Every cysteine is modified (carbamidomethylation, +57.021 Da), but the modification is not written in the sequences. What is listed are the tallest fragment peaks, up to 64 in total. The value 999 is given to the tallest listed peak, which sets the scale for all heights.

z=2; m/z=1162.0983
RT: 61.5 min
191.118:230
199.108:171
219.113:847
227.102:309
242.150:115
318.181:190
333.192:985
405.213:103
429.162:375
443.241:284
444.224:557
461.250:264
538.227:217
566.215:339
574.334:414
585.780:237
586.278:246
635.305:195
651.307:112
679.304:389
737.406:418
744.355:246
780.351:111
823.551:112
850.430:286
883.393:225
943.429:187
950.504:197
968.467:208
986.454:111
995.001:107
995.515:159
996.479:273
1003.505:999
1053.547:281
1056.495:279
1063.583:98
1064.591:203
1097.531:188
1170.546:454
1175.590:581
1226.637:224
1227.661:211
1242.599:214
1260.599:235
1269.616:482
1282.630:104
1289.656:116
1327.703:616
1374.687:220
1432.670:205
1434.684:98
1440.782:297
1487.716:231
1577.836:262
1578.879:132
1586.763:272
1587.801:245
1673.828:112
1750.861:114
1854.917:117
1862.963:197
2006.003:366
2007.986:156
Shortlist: {"FAVPESDHLTYLNVYLQWK": "99%"}
Calculated monoisotopic mass: 2322.1685 Da
Bond coverage: 13 of 18
Organism: Homo sapiens
Precursor neutral mass: 2322.182 Da
Stretches of unproven order: F1-A2, P4-D7, W18-K19
Annotation:
a2: 191.118
PE-CO internal: 199.108
b2: 219.113
PE internal: 227.102
LQ internal: 242.150
b3: 318.181
y2: 333.192
YLQ internal: 405.213
PESD internal: 429.162
y3-H2O: 443.241
y3-NH3: 444.224
y3: 461.250
y4: 574.334
PESDHL internal: 679.304
y5: 737.406
b13++: 744.355
b8: 883.393
y7: 950.504
y16-NH3++: 995.001
b9: 996.479
y16++: 1003.505
y8: 1063.583
b10: 1097.531
y9: 1226.637
b11-H2O: 1242.599
b11: 1260.599
y10: 1327.703
y11: 1440.782
b13: 1487.716
y12: 1577.836
b14: 1586.763
y16: 2006.003

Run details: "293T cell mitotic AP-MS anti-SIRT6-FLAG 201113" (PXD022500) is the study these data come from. Source organism: Homo sapiens. Conditions of this sample: strain: HEK293T; material: cells; treatment: paclitaxel (mitotic arrest); time: mitosis; medium: DMEM with 10% fetal bovine serum; extract: anti-FLAG immunoprecipitation, in-gel digest. Digestion was done with trypsin. Spectra were recorded on Q Exactive HF using HCD fragmentation.